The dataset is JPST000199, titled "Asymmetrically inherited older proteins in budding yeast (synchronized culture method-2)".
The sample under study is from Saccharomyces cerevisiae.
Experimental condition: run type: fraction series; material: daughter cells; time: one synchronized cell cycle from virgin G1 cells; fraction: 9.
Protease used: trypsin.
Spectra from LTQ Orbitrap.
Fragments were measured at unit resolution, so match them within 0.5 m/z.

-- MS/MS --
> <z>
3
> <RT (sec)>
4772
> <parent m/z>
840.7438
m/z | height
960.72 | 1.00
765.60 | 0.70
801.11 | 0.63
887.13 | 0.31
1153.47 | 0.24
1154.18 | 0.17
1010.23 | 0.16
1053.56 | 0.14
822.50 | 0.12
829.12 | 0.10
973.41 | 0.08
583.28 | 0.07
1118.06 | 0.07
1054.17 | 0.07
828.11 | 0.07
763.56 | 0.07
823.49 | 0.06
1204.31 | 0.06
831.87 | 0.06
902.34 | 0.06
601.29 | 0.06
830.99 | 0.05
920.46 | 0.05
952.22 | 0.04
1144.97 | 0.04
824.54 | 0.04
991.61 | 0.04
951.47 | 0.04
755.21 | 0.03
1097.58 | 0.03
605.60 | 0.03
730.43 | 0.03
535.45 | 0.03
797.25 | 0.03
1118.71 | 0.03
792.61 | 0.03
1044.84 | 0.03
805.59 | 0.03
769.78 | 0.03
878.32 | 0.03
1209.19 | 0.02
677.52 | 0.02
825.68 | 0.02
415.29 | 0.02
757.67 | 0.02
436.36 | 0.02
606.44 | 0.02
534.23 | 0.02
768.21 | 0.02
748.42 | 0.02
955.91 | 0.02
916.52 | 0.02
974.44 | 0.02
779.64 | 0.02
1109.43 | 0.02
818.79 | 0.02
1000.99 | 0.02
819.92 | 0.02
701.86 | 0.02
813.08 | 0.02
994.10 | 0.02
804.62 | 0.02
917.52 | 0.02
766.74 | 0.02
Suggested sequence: ITAESVFTAAPYNHENGIAC(cam)INK (99%)
Molecular formula: C110H170N30O36S
Bond coverage: 10 of 22
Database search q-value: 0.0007
From protein: Clathrin heavy chain (CHC1, P22137)
Fragment assignments: y4 = 534.23, y13++ = 765.60, y14++ = 801.11, y16++ = 887.13, y17++ = 960.72, y18++ = 1010.23, y19++ = 1053.56, y20++ = 1118.06, y21++ = 1153.47, y22++ = 1204.31, b4 = 415.29, b6 = 601.29, b9 = 920.46, b10 = 991.61, b6-H2O = 583.28, b7-H2O = 730.43